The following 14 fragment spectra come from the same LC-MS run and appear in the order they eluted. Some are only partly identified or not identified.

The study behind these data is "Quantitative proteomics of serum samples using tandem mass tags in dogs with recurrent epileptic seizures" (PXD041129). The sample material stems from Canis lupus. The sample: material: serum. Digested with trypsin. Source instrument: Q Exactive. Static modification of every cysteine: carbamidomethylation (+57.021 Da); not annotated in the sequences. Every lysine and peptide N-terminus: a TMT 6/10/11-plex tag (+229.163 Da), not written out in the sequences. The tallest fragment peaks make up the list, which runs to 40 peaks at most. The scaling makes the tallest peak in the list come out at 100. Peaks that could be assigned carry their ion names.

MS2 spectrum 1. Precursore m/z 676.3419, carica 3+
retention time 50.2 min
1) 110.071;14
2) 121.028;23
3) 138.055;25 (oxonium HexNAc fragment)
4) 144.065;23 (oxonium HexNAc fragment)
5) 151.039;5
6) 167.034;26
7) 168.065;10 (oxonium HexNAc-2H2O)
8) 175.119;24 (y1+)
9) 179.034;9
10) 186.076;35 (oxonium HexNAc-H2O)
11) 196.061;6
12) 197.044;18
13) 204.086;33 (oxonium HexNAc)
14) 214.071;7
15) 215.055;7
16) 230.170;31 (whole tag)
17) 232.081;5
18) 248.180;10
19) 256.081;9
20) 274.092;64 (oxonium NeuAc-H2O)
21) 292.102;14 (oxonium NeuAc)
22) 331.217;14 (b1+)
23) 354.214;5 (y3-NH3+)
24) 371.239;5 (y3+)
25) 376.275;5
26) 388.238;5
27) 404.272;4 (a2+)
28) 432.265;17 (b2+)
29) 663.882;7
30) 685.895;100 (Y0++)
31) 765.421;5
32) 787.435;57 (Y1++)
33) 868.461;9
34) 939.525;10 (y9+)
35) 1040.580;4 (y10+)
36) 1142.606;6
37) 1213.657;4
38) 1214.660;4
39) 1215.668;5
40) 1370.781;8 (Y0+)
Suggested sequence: TTPPTTATPVR and O-linked sugar of composition HexNAc1Hex1NeuAc1 (+656.228 Da), position not fixed by the fragments
Match confidence: strong
Lower-ranked matches: none close
Measured neutral mass: 2026.004 Da

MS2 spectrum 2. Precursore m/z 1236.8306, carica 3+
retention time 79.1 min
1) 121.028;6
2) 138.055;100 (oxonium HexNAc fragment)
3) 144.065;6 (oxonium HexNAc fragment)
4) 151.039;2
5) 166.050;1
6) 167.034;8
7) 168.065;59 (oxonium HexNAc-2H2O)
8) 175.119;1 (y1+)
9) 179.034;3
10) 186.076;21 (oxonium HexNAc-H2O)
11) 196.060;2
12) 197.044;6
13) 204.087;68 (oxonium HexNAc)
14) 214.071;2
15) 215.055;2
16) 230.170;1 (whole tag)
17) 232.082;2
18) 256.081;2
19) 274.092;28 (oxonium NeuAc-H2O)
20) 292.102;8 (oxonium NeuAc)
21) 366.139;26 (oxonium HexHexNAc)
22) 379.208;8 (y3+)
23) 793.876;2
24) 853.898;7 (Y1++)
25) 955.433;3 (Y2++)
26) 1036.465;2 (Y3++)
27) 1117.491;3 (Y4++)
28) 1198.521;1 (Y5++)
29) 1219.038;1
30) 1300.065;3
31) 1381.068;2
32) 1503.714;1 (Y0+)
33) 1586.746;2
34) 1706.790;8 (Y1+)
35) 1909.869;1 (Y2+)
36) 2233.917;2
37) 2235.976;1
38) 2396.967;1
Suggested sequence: LN(+2204.77)YTCEDGFR
Match confidence: strong
Lower-ranked matches: none close
Formula: C146[13C]4H235N22[15N]O82S
Protein: Complement factor H (CFH, A0A8C0S2A6)
Species: Canis lupus
Measured neutral mass: 3707.470 Da
Order not shown by the fragments: L1-D7, G8-F9

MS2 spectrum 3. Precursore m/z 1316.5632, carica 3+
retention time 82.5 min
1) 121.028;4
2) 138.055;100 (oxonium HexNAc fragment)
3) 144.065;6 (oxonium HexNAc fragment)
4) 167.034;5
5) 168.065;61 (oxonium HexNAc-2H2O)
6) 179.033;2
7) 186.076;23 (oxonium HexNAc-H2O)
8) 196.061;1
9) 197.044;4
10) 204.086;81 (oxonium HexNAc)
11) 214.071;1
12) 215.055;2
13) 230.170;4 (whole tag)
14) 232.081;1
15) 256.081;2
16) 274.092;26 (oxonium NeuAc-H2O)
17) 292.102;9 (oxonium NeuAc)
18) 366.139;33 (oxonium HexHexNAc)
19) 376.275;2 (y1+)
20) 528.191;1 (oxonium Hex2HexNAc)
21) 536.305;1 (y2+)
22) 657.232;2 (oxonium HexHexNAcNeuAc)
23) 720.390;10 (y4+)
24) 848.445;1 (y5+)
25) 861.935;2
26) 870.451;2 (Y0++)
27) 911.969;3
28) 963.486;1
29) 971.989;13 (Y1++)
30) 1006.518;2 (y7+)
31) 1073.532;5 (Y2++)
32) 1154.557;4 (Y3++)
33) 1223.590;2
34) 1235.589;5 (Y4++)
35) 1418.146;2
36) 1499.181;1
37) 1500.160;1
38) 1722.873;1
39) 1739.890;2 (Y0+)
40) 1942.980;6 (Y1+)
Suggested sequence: FGNWSAQPSCK, glycosylated (about 2206 Da of glycan, composition uncertain), taking the precursor as the M+2 isotope peak
Match confidence: strong
Lower-ranked matches: none close
Measured neutral mass: 3946.668 Da

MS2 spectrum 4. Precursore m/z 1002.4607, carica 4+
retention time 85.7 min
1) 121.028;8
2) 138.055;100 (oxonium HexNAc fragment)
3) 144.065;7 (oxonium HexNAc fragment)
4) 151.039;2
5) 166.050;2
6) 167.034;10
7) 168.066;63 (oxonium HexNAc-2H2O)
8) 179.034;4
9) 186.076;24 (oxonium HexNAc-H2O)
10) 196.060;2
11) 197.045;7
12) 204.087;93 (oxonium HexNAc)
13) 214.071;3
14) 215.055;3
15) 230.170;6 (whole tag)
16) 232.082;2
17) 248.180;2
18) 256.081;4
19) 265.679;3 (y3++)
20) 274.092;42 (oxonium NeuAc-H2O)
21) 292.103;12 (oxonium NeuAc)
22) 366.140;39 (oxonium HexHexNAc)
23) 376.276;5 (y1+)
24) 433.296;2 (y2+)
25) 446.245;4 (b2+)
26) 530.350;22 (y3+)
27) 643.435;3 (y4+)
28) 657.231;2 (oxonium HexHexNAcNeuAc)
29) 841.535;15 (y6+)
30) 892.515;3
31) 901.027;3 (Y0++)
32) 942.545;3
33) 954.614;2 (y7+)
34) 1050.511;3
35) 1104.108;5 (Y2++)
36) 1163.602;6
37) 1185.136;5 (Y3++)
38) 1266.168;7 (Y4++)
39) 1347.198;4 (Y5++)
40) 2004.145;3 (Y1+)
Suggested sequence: TDN(+2204.77)STVIPTLPGK selected as M+1
Match confidence: strong
Lower-ranked matches: none close
Formula: C158[13C]8H275N23[15N]2O86
Measured neutral mass: 4005.814 Da (M+1 peak)
Order not shown by the fragments: T1-D2, N3-V6, P8-T9

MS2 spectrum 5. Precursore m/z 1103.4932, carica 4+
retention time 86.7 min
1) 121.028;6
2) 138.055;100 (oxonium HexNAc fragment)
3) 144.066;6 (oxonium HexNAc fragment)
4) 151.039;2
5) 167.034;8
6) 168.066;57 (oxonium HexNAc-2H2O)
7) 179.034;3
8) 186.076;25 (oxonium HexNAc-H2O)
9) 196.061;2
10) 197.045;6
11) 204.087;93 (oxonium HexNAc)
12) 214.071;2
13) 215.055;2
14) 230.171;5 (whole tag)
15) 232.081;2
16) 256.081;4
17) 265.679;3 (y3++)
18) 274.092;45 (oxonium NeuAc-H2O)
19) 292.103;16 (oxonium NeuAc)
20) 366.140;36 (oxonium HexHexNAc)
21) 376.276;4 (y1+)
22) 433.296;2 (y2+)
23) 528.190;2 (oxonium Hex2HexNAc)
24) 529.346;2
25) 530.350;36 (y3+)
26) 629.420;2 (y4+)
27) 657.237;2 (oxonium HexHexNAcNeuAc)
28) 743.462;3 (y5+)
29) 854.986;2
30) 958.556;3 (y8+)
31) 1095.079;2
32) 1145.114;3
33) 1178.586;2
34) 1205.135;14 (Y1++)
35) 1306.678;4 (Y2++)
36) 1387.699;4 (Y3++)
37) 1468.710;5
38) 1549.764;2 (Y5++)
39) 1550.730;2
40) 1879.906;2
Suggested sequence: N(+2204.77)SSLCALCIGSANVPGK
Match confidence: strong
Lower-ranked matches: none close
Formula: C171[13C]8H298N30[15N]2O90S2
Measured neutral mass: 4409.944 Da
Order not shown by the fragments: N1-I9, G10-A12

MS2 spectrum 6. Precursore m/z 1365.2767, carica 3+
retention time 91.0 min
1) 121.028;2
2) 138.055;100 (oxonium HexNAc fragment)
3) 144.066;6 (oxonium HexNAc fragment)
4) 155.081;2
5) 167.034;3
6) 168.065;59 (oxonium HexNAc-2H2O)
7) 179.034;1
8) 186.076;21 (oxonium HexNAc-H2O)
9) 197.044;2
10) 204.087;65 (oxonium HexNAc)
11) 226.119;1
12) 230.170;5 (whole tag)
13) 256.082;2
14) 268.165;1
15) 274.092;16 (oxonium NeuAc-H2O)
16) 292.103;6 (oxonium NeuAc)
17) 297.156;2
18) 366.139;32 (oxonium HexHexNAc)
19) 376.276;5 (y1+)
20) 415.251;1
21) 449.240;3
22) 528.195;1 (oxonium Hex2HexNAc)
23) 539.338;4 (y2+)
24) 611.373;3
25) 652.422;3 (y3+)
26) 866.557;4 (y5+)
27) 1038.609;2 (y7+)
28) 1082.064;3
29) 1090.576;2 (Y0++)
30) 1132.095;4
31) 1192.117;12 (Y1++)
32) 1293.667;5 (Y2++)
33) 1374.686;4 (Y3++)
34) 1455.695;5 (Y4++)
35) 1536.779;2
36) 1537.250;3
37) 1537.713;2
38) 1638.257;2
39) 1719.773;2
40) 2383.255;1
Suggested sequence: NNCTYFLGDTILYK and an N-glycan of composition HexNAc4Hex5NeuAc1 (+1913.677 Da), position not fixed by the fragments
Match confidence: strong
Lower-ranked matches: none close
Measured neutral mass: 4092.808 Da

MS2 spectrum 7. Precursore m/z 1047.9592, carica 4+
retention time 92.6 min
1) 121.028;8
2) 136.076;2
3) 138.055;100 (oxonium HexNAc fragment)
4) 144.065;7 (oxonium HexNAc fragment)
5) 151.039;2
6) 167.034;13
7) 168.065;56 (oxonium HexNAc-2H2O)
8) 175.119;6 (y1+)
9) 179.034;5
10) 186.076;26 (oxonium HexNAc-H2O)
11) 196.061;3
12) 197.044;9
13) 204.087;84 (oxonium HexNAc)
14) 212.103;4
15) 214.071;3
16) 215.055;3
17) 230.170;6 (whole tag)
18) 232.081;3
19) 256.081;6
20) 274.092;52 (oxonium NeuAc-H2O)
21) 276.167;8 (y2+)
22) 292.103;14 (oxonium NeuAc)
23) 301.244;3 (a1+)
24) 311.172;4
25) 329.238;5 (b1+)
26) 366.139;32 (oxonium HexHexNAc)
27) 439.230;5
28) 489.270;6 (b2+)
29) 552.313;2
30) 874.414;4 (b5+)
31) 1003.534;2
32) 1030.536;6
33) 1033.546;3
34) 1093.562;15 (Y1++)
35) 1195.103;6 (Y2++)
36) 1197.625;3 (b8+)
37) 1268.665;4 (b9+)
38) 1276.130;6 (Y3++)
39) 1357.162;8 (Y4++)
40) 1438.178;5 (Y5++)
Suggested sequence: VCPQCPLLAPLN(+2204.77)DTR selected as M+1
Match confidence: strong
Lower-ranked matches: none close
Formula: C166[13C]4H280N29[15N]O86S2
Protein: Alpha-2-HS-glycoprotein (AHSG, A0A8C0P2U0)
Species: Canis lupus
Measured neutral mass: 4187.808 Da (M+1 peak)
Order not shown by the fragments: P3-C5, P6-L8, P10-D13

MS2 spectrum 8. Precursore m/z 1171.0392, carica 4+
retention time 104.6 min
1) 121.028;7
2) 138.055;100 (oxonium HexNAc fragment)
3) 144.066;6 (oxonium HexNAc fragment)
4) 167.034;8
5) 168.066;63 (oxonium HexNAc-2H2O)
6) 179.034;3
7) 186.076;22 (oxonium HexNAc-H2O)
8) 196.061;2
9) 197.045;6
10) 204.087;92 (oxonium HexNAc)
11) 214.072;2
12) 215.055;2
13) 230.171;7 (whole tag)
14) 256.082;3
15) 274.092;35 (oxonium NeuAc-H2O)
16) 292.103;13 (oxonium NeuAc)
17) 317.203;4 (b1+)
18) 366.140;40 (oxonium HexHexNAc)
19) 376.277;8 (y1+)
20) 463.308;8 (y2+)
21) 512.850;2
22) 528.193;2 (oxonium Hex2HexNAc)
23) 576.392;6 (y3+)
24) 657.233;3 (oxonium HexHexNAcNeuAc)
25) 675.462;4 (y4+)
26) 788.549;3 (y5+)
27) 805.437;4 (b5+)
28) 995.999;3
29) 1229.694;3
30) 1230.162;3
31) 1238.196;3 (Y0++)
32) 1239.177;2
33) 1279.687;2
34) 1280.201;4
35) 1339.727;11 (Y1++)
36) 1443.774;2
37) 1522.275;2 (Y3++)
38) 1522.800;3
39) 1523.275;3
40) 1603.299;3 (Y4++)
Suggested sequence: SPYIDN(+2204.77)ITNYNYLVLSK selected as M+1
Match confidence: strong
Lower-ranked matches: none close
Formula: C193[13C]8H317N29[15N]2O94
Measured neutral mass: 4680.128 Da (M+1 peak)
Order not shown by the fragments: P2-D5, N6-Y12

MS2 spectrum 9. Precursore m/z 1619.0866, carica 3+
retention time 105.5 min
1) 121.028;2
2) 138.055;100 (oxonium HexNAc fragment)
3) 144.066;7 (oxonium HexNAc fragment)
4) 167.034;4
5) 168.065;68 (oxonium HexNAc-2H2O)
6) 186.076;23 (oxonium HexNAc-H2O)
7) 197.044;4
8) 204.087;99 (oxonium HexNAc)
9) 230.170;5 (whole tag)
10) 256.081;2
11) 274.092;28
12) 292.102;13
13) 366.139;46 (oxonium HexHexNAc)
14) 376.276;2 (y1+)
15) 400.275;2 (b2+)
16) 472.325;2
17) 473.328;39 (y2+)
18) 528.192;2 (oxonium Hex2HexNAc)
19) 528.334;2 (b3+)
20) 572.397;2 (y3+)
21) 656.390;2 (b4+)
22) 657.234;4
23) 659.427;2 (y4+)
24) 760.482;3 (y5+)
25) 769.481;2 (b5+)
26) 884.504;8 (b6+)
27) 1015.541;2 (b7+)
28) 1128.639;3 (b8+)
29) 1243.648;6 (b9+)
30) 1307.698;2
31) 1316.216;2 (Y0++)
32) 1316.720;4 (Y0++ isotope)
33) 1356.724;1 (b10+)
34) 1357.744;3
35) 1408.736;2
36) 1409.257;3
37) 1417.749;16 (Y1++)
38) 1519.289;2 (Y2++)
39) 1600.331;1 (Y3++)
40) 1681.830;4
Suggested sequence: GLQQLDMLDLSNNSLTSVPK carrying about 2223 Da of N-glycan of unsettled composition, taking the precursor as the M+1 isotope peak
Match confidence: strong
Lower-ranked matches: none close
Measured neutral mass: 4854.238 Da

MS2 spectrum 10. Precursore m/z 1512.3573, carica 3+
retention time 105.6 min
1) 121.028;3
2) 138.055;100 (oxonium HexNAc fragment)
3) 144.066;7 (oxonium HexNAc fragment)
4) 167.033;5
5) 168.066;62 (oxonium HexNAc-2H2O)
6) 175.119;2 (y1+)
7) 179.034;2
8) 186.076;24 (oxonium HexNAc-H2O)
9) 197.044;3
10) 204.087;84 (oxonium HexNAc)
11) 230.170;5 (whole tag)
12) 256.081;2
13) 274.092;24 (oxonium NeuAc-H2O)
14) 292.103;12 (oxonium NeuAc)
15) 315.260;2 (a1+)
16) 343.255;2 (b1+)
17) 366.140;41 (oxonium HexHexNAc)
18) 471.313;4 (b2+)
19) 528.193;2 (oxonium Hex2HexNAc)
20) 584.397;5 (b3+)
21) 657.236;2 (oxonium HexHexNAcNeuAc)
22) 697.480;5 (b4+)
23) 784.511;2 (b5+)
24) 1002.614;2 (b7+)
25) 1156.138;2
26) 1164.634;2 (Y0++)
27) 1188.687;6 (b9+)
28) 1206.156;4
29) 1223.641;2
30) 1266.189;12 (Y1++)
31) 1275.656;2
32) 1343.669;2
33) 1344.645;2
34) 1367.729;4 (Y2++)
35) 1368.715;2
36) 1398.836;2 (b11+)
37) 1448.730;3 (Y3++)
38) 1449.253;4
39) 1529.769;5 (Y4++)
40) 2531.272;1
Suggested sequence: IQLLSFAGEPLPQN(+2204.77)SSLER selected as M+2
Match confidence: strong
Lower-ranked matches: none close
Formula: C185[13C]4H307N32[15N]O93
Measured neutral mass: 4534.050 Da (M+2 peak)
Order not shown by the fragments: F6-A7, G8-E9, P10-L11, P12-E18

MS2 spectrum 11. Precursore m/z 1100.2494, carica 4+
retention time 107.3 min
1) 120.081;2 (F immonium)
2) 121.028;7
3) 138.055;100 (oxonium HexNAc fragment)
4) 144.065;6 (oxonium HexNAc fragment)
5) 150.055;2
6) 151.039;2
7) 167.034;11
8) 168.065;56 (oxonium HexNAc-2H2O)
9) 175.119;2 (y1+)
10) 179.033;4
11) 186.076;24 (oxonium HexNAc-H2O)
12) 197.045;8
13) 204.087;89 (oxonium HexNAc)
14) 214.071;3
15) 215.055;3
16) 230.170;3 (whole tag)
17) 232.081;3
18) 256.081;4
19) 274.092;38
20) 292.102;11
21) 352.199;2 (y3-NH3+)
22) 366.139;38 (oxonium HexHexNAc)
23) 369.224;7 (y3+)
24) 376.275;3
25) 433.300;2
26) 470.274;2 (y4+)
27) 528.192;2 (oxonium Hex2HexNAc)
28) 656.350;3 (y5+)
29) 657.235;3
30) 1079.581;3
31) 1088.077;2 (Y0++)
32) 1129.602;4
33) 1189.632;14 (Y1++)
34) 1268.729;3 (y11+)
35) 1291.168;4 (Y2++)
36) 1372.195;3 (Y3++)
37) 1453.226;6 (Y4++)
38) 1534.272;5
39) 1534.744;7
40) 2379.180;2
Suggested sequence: FANETDSTVLVIWTPPR plus an N-glycan near 2223 Da; its composition is open
Match confidence: strong
Lower-ranked matches: none close
Measured neutral mass: 4396.968 Da

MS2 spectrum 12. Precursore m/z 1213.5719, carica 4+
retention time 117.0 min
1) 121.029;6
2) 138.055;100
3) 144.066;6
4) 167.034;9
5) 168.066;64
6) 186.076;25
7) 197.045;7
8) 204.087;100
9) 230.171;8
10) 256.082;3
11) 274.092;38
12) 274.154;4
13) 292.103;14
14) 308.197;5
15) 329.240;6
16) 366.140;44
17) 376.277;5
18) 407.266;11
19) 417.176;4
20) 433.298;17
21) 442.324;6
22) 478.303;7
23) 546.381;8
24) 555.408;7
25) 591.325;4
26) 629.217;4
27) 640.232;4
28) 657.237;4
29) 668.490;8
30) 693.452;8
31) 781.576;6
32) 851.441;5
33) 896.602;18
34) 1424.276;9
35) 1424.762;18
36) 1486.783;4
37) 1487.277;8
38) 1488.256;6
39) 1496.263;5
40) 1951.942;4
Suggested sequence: not identified
Measured neutral mass: 4850.258 Da

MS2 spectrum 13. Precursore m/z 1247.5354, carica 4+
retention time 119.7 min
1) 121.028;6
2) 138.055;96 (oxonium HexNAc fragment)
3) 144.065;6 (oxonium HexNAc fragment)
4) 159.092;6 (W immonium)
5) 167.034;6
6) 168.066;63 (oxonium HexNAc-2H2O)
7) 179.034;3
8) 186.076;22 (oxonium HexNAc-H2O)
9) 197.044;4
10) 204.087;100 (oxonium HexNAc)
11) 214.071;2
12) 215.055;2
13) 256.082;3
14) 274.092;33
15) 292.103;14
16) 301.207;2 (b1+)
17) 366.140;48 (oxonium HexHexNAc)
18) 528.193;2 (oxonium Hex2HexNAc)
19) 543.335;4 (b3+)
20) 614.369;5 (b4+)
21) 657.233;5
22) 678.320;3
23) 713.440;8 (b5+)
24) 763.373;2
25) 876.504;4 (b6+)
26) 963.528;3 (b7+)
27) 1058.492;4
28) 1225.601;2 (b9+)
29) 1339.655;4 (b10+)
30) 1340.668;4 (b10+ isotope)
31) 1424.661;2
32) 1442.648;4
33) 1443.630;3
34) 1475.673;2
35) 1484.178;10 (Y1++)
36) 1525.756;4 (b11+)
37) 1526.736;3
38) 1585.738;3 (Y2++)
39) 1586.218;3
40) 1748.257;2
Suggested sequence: ALEAVYSMMNWPGETPPADWNR carrying about 2223 Da of N-glycan of unsettled composition
Match confidence: strong
Lower-ranked matches: none close
Measured neutral mass: 4986.112 Da

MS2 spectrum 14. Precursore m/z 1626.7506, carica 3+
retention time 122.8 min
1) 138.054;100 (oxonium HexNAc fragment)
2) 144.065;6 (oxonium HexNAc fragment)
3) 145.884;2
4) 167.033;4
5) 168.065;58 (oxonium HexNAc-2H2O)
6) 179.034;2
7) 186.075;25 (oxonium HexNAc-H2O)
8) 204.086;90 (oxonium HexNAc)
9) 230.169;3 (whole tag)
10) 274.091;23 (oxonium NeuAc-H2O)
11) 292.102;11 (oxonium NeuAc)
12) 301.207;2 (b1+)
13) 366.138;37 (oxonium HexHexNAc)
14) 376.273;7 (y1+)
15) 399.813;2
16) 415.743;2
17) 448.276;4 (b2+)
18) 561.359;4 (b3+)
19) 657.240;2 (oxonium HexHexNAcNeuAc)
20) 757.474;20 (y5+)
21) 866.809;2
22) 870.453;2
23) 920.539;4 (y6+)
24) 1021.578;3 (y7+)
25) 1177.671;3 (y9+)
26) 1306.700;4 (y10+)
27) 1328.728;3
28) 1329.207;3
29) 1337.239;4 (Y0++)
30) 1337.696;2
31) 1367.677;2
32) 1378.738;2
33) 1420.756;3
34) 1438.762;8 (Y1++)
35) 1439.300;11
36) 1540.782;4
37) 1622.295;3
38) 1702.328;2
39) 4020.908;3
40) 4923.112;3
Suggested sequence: AFITN(+2204.77)FSMIIEGVTYPGNIK
Match confidence: strong
Lower-ranked matches: none close
Formula: C203[13C]8H335N31[15N]2O94S
Protein: Inter-alpha-trypsin inhibitor heavy chain 4 (ITIH4, A0A8C0M760)
Species: Canis lupus
Measured neutral mass: 4877.230 Da
Order not shown by the fragments: T4-I10, G12-V13, P16-I19